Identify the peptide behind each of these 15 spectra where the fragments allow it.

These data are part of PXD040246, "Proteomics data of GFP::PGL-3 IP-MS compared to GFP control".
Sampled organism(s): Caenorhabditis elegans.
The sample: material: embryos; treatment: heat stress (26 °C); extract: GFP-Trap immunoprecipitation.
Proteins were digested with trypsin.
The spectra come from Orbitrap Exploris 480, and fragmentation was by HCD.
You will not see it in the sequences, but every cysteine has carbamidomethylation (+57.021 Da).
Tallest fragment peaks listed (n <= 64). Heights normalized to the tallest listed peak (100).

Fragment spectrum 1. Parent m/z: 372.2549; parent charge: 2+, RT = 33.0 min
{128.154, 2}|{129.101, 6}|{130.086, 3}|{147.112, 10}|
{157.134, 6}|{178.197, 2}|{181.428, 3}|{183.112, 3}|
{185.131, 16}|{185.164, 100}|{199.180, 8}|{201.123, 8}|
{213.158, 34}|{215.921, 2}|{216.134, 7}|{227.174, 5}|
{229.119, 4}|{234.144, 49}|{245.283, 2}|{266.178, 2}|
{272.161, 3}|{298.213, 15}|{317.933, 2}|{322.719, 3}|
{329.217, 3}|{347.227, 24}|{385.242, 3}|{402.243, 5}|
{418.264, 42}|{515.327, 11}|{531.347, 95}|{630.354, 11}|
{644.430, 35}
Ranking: {"VLIALSK": "98%"}
Species: Caenorhabditis elegans
Fragment assignments:
a2	185.164
y5	531.347
y2	234.144
y4	418.264
y6	644.430
b2	213.158
y3	347.227
internal-LIA	298.213
y1	147.112
internal-LI-CO	199.180
y4-NH3^2+	201.123
y2-H2O	216.134
y1-H2O	129.101
internal-LI	227.174
y1-NH3	130.086
internal-ALS	272.161
y6^2+	322.719
internal-IALS	385.242
y3-H2O	329.217
y5^2+	266.178

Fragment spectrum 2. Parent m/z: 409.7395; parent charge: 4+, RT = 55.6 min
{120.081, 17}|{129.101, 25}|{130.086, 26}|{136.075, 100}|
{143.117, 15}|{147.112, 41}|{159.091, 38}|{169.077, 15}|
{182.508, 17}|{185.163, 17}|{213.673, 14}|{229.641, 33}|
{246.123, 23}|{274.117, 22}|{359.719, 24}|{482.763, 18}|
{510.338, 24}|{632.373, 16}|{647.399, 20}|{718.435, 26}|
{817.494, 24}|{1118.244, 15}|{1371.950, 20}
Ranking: {"VSWLGYIVAHHLLK": "90%"}
Species: Caenorhabditis elegans
Fragment assignments:
immonium Y	136.075
y1	147.112
immonium W	159.091
y1-NH3	130.086
y6	718.435
y1-H2O	129.101
y7	817.494
y4	510.338
y6^2+	359.719
internal-SW-CO	246.123
internal-SW	274.117
y5	647.399
y11^2+	632.373

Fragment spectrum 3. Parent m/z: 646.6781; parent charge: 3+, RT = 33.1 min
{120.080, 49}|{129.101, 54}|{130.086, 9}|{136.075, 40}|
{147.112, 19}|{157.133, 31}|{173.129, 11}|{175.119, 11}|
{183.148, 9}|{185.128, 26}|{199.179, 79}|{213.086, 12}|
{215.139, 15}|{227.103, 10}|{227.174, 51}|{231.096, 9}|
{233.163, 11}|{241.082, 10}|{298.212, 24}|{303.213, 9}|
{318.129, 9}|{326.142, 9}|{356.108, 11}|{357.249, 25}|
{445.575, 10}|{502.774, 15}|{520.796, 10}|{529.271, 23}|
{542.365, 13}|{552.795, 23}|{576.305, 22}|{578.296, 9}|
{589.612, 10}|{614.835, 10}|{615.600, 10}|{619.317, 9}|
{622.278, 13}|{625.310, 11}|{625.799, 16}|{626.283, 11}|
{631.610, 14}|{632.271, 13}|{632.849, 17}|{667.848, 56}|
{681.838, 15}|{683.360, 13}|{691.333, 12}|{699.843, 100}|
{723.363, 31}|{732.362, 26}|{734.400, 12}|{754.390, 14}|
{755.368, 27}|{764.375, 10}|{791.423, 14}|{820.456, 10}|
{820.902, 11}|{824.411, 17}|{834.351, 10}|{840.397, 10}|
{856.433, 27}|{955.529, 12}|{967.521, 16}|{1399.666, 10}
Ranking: {"LLAIEPM[+15.9949]SDCHIGKPLK": "90%"}
Species: Caenorhabditis elegans
Fragment assignments:
y12^2+	699.843
a2	199.179
y12-CH4SO^2+	667.848
y1-H2O	129.101
b2	227.174
y15^2+	856.433
y13-H2O^2+	755.368
y13-CH4SO^2+	732.362
y3	357.249
b3	298.212
y1	147.112
y5	542.365
y12-NH3^2+	691.333
y14^2+	820.902
y13^2+	764.375
y1-NH3	130.086

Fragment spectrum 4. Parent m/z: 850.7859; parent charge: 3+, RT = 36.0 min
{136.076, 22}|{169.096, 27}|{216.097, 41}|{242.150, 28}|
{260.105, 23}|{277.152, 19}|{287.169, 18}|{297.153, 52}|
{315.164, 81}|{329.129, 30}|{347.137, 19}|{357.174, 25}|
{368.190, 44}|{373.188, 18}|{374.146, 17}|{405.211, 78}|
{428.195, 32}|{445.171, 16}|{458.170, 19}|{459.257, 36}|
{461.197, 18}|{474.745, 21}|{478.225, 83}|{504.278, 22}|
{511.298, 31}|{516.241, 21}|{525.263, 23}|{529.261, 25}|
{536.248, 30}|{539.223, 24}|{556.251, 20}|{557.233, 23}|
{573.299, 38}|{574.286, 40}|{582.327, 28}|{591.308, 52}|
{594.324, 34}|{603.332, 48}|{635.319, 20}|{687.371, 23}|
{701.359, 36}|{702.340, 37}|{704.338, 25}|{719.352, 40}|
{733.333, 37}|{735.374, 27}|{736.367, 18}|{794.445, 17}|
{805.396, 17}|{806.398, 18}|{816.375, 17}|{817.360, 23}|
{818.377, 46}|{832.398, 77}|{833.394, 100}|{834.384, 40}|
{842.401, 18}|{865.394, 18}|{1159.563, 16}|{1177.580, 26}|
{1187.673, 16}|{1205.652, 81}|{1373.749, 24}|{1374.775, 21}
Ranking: no peptide assigned

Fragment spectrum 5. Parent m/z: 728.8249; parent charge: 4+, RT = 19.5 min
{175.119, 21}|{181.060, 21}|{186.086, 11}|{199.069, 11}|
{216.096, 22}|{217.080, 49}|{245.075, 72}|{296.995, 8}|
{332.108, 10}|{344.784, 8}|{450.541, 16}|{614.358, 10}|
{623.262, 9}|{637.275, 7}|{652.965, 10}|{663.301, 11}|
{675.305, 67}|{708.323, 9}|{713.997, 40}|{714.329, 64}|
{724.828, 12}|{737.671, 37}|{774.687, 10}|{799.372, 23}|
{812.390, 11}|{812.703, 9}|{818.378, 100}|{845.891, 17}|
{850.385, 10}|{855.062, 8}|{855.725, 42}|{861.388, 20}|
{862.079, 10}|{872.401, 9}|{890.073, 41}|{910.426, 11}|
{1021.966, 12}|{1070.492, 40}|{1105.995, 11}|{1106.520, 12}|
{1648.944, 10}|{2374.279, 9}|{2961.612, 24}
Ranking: {"DESQGGQAPSHQNQVPGVDRDEYAGDR": "90%"}
Species: Caenorhabditis elegans
Fragment assignments:
y23^3+	818.378
b2	245.075
y12^2+	675.305
y19^3+ isotope	714.329
a2	217.080
y25^3+	890.073
y19^2+	1070.492
y19^3+	713.997
y20^3+	737.671
y22^3+	799.372
internal-SQ	216.096
y1	175.119
y15^2+	845.891
y12^3+	450.541
y18^2+	1021.966
internal-QG	186.086
y20^2+	1105.995
b17-H2O^2+	850.385
b3	332.108

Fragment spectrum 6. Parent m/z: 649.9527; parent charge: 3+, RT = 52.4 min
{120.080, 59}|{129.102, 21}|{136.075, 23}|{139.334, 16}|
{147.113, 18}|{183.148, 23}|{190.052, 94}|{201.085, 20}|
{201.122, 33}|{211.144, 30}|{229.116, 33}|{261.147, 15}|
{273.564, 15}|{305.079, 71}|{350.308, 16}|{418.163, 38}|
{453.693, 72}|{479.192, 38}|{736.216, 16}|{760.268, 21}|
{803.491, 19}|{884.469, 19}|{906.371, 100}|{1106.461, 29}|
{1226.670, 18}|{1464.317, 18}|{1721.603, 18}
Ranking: {"[+42.0106]-M[+15.9949]DLVDPLAEPCAVCGDK": "90%"}
Species: Caenorhabditis elegans
Fragment assignments:
y8	906.371
b1	190.052
y8^2+	453.693
b2	305.079
b3	418.163
y4	479.192
internal-DL-CO	201.122
internal-DL	229.116
internal-PL	211.144
y10	1106.461
internal-PL-CO	183.148
y1-H2O	129.102
internal-AE	201.085
y1	147.113

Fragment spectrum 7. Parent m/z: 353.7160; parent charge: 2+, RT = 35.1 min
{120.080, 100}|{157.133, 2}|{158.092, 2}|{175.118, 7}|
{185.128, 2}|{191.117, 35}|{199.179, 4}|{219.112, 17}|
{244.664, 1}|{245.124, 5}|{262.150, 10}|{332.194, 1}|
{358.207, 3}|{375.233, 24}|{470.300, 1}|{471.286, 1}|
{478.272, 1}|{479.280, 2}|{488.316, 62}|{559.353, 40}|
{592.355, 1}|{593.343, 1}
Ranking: none found

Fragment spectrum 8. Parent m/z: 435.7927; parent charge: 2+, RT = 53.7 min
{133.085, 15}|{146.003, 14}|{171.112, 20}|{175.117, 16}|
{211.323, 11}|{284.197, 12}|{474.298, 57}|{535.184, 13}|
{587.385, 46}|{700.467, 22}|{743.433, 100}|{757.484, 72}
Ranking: {"IGLLSLVR": "95%"}
Species: Caenorhabditis elegans
Fragment assignments:
y7	757.484
y4	474.298
y5	587.385
y6	700.467
b2	171.112
y1	175.117
b3	284.197

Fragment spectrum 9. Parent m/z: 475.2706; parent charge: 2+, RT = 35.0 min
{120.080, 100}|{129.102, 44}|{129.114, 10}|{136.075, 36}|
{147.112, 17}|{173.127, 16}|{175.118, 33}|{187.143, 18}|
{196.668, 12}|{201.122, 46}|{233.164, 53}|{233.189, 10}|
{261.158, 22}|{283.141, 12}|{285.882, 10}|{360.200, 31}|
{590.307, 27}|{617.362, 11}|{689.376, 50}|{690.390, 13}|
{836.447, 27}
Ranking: unassigned

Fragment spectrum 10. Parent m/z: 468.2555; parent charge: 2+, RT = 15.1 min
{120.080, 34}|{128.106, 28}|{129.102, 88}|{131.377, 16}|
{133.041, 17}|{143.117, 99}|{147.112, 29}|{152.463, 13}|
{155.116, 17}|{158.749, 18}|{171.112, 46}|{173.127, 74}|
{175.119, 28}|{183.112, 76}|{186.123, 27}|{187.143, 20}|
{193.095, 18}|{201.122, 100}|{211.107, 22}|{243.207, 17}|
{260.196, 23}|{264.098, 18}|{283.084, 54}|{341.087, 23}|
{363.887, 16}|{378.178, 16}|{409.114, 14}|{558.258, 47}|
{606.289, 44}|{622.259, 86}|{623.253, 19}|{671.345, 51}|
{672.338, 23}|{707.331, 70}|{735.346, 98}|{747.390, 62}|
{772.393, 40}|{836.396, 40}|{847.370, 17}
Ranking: not identified

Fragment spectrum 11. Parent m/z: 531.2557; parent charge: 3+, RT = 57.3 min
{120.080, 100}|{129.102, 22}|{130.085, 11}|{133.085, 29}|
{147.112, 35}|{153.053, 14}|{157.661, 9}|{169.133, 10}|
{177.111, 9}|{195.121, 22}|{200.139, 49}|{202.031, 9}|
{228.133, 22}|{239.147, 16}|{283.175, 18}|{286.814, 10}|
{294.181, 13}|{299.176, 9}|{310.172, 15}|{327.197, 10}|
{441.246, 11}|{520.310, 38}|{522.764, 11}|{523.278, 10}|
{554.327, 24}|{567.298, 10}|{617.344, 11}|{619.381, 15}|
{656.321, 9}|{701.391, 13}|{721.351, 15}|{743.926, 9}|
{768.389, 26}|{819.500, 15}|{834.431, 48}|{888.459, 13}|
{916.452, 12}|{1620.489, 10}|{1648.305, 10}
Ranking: no peptide assigned

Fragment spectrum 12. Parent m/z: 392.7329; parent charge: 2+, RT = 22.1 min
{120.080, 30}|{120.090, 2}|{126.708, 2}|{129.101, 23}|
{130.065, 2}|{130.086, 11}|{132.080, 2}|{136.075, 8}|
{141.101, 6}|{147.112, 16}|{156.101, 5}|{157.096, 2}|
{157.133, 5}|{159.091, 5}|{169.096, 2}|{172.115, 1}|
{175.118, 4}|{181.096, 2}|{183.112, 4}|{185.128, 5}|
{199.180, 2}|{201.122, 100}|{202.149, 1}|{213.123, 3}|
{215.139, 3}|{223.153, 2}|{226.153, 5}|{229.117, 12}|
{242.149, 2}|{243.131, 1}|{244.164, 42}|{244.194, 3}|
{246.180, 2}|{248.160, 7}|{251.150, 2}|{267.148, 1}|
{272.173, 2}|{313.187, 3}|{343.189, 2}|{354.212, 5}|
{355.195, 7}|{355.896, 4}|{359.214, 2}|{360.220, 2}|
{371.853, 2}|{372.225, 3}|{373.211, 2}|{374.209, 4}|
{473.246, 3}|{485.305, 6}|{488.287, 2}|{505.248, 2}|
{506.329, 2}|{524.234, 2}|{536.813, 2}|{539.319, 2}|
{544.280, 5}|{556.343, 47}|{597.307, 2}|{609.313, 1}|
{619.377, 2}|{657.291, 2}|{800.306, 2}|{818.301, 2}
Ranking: {"DIALQPK": "90%"}
Species: Caenorhabditis elegans
Fragment assignments:
a2	201.122
y5	556.343
y2	244.164
y1-H2O	129.101
y1	147.112
b2	229.117
y1-NH3	130.086
y3-NH3	355.195
y4	485.305
y3-H2O	354.212
y2-H2O	226.153
internal-IA-CO	157.133
internal-IA	185.128
y3	372.225
internal-ALQ	313.187
internal-LQ	242.149
y5-NH3	539.319

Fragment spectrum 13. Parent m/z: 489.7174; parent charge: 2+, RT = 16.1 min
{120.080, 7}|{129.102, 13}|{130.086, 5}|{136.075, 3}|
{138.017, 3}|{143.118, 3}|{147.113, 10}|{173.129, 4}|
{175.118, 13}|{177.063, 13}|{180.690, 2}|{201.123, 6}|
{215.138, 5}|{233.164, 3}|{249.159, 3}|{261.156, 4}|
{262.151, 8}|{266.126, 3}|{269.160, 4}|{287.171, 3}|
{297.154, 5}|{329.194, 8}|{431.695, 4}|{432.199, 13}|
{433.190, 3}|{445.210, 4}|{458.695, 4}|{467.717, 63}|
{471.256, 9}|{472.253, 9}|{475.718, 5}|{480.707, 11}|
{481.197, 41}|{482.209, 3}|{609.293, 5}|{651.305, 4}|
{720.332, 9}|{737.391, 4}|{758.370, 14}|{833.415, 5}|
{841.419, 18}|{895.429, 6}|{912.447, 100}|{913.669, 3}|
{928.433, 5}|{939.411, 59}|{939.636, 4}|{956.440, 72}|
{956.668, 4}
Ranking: unidentified

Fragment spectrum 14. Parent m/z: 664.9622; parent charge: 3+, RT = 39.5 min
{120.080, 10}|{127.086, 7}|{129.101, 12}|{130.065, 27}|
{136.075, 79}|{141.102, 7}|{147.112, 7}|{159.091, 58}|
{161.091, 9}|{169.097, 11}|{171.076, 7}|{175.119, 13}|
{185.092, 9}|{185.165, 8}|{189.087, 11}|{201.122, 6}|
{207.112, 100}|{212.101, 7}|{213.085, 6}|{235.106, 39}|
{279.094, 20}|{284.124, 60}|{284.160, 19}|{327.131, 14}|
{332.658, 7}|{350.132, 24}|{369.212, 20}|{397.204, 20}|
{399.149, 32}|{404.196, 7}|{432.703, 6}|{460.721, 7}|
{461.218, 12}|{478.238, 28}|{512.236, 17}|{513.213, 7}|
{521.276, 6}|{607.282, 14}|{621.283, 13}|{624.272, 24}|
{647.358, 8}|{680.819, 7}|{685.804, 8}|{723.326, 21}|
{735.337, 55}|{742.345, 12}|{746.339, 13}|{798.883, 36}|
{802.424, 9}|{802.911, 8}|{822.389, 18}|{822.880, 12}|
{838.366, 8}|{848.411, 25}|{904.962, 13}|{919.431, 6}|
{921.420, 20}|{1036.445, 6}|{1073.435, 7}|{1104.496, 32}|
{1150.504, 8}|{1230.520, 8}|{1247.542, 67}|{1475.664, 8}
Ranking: no reliable match

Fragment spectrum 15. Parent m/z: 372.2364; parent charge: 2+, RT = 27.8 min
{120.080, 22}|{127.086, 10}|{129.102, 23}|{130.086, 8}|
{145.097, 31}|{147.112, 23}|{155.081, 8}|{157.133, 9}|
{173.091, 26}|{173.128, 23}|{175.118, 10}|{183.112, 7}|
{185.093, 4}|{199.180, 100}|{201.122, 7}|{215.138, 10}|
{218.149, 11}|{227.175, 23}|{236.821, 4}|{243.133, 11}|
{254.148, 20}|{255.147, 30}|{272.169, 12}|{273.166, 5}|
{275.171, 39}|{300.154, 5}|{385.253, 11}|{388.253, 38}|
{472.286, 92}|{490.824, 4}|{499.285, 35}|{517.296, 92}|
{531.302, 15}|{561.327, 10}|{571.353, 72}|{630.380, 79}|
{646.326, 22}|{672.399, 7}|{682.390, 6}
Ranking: {"LLEIGAK": "98%"}
Species: Caenorhabditis elegans
Fragment assignments:
a2	199.180
y5	517.296
y6	630.380
y3	275.171
y4	388.253
y5-H2O	499.285
y1-H2O	129.102
b2	227.175
y1	147.112
internal-LE	243.133
y2	218.149
internal-LE-CO	215.138
y1-NH3	130.086
y2-NH3	201.122
internal-EIG	300.154